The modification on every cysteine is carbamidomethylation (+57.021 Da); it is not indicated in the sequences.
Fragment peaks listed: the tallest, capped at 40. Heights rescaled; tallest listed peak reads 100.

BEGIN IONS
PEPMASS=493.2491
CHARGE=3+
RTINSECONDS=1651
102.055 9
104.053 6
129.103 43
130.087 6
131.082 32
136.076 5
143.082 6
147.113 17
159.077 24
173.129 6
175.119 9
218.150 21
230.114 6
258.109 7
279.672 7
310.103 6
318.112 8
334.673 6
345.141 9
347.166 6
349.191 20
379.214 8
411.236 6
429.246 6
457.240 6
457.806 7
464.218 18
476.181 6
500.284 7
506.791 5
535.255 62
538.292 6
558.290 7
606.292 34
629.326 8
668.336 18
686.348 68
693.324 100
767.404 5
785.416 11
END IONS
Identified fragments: 102.06 [imm(E)] | 104.05 [imm(M)] | 129.10 [y1-H2O] | 130.09 [y1-NH3] | 131.08 [internal-GT-CO] | 143.08 [internal-AA] | 147.11 [y1] | 159.08 [internal-GT] | 218.15 [y2] | 230.11 [b3] | 258.11 [internal-AEG] | 318.11 [internal-ADM] | 334.67 [b8-H2O++] | 345.14 [internal-SAAD] | 347.17 [y7++] | 349.19 [y3] | 411.24 [b5-H2O] | 429.25 [b5] | 464.22 [y4] | 500.28 [b6] | 535.26 [y5] | 606.29 [y6] | 629.33 [b7] | 668.34 [b8-H2O] | 686.35 [b8] | 693.32 [y7] | 767.40 [b9-H2O] | 785.42 [b9]
Candidates:
1) AGTKAAEGVSAADMAK - high
Mods: none; Formula: C60H104N18O23S; Monoisotopic mass: 1476.7242 Da; Error: +0.8 ppm; Protein: RNA-binding protein 28 (RBM28, Q9NW13); Protein positions: 450-465; Observed mass: 1476.725 Da; Stretches of unproven order: A1-T3, K4-A5

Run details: Sample species: Homo sapiens. Recorded for this sample: strain: K562; material: nuclear fraction; extract: total protein; method: nanoLC-MS/MS Q Exactive Plus, data-dependent. Digested with trypsin. Spectra were acquired by HCD fragmentation.